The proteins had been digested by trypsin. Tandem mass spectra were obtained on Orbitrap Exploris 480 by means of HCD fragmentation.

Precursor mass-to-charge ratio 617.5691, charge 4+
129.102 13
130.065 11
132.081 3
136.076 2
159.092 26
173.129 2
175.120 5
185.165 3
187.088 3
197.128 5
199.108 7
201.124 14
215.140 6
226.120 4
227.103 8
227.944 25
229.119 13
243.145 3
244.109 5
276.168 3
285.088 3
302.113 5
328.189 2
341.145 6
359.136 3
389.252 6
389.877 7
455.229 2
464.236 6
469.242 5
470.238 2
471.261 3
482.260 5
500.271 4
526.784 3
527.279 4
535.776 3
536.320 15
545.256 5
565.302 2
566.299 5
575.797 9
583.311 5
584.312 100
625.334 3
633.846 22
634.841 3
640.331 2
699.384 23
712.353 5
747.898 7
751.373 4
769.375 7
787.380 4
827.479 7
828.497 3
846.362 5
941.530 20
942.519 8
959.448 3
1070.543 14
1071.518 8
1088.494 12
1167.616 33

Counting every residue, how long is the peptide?
Peptide length = 20 residues.

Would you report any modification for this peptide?
No reportable modification.

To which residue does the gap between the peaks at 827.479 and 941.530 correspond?
The gap amounts to 114.051; the matching residue is asparagine (N) at residue mass 114.043.

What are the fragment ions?
y1 +R = 175.120, y2 +T = 276.168, y3 +L = 389.252, y4 +F = 536.320, y5 +Y = 699.384, y6 +K = 827.479, y7 +N = 941.530, y7 2+ = 471.261, y8 2+ +E = 535.776, y9 +P = 1167.616, y9 2+ = 584.312, y9 3+ = 389.877, y10 2+ +V = 633.846, y12 2+ +DI = 747.898, b4 = 500.271, b7 +TEG = 787.380, b9 +WD = 1088.494, y8-H2O 2+ = 526.784, y8-NH3 2+ = 527.279, y9-NH3 2+ = 575.797, y10-NH3 2+ = 625.334, b4-H2O = 482.260, b5-H2O = 583.311, b6-H2O = 712.353, b7-H2O = 769.375, a2 = 215.140, VP internal = 197.128, PE-CO internal = 199.108, DI-CO internal = 201.124, PE internal = 227.103, DI internal = 229.119, NK internal = 243.145, GW internal = 244.109, WD internal = 302.113, DIV internal = 328.189, PEN internal = 341.145, GWD internal = 359.136, PENK internal = 469.242, Y immonium = 136.076, W immonium = 159.092

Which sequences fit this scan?
1. ELKETEGWDIVPENKYFLTR (confidence 0.99)

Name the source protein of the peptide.
Aspartyl aminopeptidase (Dnpep, Q9Z2W0, Mus musculus), residues 47 to 66 (not unique: other genes encoding it, 1).

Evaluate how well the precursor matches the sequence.
Theoretical m/z 617.5680; mass error +1.7 ppm.

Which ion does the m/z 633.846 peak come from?
m/z 633.846 is y10 2+: the last 10 residues (VPENKYFLTR), charge 2+.